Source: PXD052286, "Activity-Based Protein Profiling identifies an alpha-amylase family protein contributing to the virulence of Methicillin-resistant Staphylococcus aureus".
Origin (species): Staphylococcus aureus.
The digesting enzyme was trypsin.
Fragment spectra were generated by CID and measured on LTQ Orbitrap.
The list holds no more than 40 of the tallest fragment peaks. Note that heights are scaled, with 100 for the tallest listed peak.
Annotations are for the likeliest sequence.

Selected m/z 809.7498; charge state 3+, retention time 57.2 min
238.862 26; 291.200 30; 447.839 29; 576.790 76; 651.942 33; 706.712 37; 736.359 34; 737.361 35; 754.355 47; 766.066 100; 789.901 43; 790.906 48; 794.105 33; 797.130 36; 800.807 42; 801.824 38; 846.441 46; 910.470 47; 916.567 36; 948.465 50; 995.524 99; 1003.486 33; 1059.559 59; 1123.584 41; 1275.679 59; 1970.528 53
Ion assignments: {"576.790": "b10++", "736.359": "y6", "754.355": "b6", "789.901": "b14++", "846.441": "b15++", "910.470": "b16++", "995.524": "b18++", "1059.559": "b19++", "1123.584": "b20++", "1275.679": "y11"}
Top candidate: TC(+57.02)HEILDLGIAQNIIQGLQQY - 90%
Mass error: +0.5 ppm | Matched intensity: 46% | Bond coverage: 8 of 20 | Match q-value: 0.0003 | Observed mass: 2426.228 Da | Cleavage: one end was not made by the enzyme | Stretches of unproven order: T1-L6, D7-I10, A11-I14, G17-L18